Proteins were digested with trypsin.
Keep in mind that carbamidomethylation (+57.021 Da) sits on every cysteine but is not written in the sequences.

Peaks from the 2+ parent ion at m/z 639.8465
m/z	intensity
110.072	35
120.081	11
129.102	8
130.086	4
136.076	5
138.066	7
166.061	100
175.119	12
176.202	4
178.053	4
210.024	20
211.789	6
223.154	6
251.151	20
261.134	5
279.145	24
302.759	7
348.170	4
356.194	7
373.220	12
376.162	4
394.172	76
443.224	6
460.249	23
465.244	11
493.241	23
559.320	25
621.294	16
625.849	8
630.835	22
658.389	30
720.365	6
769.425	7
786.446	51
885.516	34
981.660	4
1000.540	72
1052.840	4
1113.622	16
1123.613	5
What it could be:
1) (fo)-HIDVQVVSPTR (prob. 90%)
Modifications: formylation on the N-terminus
Elemental formula: C55H91N17O18
Cleavages seen: 9 of 10
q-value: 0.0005
Precursor neutral mass: 1277.678 Da
Order not fixed by the main ion series: P9-T10
Peak assignments:
110.072	35	immonium H
120.081	11	n/a
129.102	8	n/a
130.086	4	n/a
136.076	5	n/a
138.066	7	a1
166.061	100	b1
175.119	12	y1
176.202	4	n/a
178.053	4	n/a
210.024	20	n/a
211.789	6	n/a
223.154	6	n/a
251.151	20	a2
261.134	5	b2-H2O
279.145	24	b2
302.759	7	n/a
348.170	4	n/a
356.194	7	y3-NH3
373.220	12	y3
376.162	4	b3-H2O
394.172	76	b3
443.224	6	y4-NH3
460.249	23	y4
465.244	11	a4
493.241	23	b4
559.320	25	y5
621.294	16	b5
625.849	8	n/a
630.835	22	precursor-H2O++
658.389	30	y6
720.365	6	b6
769.425	7	y7-NH3
786.446	51	y7
885.516	34	y8
981.660	4	n/a
1000.540	72	y9
1052.840	4	n/a
1113.622	16	y10
1123.613	5	n/a